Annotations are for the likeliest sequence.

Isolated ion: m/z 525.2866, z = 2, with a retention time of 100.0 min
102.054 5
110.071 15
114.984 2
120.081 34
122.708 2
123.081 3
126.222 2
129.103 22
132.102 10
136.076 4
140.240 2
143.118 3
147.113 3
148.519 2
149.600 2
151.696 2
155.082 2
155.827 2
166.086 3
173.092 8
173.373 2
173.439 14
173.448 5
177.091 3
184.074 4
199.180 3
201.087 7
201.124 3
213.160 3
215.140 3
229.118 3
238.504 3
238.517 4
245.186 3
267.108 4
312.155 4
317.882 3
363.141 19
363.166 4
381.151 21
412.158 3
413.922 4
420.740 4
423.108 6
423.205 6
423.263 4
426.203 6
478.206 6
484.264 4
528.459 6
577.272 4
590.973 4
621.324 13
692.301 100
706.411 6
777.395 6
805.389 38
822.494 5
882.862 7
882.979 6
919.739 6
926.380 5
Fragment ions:
m/z 132.102: y1+
m/z 245.186: y2+
m/z 267.108: b2+
m/z 381.151: b3+
m/z 478.206: b4+
m/z 577.272: b5+
m/z 692.301: b6+
m/z 805.389: b7+
m/z 363.141: b3-H2O+
m/z 201.124: DI-CO internal
m/z 229.118: DI internal
m/z 312.155: PVD internal
m/z 102.054: E immonium
m/z 110.071: H immonium
Suggested sequence: HENPVDILI (0.99)
Modifications: none
Calculated mass: 1048.5553 Da
Precursor mass error: +3.2 ppm
Matched intensity: 48%
Bonds covered: 7 of 8
Source protein: Zinc finger protein 787 (ZNF787, Q6DD87)
Taxon: Homo sapiens
Precursor neutral mass: 1048.559 Da
Order not shown by the fragments: H1-E2

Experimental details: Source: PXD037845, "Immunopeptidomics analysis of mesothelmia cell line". Origin (species): Homo sapiens. The peptides were analyzed without enzymatic digestion. Which instrument? Orbitrap Fusion.